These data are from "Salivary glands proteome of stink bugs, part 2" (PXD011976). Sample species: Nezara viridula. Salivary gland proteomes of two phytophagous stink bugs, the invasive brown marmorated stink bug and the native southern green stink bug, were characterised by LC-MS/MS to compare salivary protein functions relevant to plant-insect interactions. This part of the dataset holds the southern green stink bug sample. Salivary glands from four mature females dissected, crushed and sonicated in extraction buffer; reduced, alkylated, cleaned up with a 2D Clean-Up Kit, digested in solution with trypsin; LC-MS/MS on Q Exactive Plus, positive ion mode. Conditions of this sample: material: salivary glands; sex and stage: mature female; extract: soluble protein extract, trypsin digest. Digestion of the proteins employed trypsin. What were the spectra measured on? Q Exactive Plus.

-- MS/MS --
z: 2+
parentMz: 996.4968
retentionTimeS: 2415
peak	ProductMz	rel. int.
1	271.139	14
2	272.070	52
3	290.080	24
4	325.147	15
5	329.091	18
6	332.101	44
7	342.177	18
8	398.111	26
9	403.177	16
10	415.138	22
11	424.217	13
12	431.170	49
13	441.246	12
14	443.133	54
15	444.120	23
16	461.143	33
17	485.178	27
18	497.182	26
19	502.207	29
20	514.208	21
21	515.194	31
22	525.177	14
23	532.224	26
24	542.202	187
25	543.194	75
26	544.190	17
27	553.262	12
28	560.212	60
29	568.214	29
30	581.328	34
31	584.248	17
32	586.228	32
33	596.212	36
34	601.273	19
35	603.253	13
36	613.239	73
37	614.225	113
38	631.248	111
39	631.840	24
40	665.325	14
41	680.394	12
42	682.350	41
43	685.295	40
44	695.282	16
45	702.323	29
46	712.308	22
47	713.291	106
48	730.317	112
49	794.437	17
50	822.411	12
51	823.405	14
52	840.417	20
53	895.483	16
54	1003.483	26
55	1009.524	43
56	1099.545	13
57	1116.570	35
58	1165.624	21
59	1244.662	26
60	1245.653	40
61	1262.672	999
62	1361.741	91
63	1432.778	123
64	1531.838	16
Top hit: EC[Carbamidomethyl]GNVAVPGVNTNVSAYLK
How sure: 99%
Molecular formula: C85H138N24O29S
Error: +0.4 ppm
Bond coverage: 11 of 18
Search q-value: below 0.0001
Protein match: limulus clotting factor C (NEZAVI_LOCUS14981, A0A9P0MWT7)
Measured neutral mass: 1990.979 Da
Order not shown by the fragments: E1-C2, G3-N4, G9-V10, S15-K19
Fragment annotation:
  271.139 int. GNV
  272.070 b2-H2O
  290.080 b2
  329.091 b3-H2O
  332.101 int. C[Carbamidomethyl]GN
  342.177 int. GNVA
  431.170 int. C[Carbamidomethyl]GNV
  443.133 b4-H2O
  444.120 b4-NH3
  461.143 b4
  542.202 b5-H2O
  560.212 b5
  581.328 y5
  603.253 a6
  613.239 b6-H2O
  614.225 b6-NH3
  631.248 b6
  631.840 y12 2+
  680.394 y6
  702.323 a7
  712.308 b7-H2O
  713.291 b7-NH3
  730.317 b7
  794.437 y7
  895.483 y8
  1009.524 y9
  1165.624 y11
  1244.662 y12-H2O
  1245.653 y12-NH3
  1262.672 y12
  1361.741 y13
  1432.778 y14
  1531.838 y15